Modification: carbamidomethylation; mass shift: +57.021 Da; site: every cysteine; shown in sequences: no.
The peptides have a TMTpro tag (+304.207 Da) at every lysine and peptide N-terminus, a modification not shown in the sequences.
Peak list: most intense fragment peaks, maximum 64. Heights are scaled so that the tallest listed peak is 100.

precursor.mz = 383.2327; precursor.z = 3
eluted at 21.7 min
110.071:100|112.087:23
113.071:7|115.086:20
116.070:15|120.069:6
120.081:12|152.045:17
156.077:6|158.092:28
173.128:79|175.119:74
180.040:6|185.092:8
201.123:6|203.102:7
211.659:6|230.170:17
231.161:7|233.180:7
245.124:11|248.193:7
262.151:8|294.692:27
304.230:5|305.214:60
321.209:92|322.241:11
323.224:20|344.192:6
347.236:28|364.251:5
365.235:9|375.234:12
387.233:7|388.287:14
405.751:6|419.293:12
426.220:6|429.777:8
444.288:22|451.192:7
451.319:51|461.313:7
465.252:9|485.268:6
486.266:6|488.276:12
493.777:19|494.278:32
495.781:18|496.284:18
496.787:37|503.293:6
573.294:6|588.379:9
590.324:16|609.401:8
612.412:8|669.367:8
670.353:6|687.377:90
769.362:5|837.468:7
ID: RPSQLSR
Probability: 99%
Mass error: -2.7 ppm
Matched intensity: 31%
Species: Homo sapiens
Measured neutral mass: 1146.676 Da
Order not shown by the fragments: none
Fragment assignments:
175.119  y1
262.151  y2
375.234  y3
503.293  y4
590.324  y5
687.377  y6
344.192  y6^2
461.313  b1
231.161  b1^2
387.233  b4^2
158.092  y1-NH3
245.124  y2-NH3
486.266  y4-NH3
573.294  y5-NH3
669.367  y6-H2O
670.353  y6-NH3
112.087  imm(R-NH3)
305.214  intact tag

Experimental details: The sample was taken from Homo sapiens. Digestion of the proteins employed trypsin. The peptide ions were fragmented by HCD; the mass spectrometer was Orbitrap Exploris 480.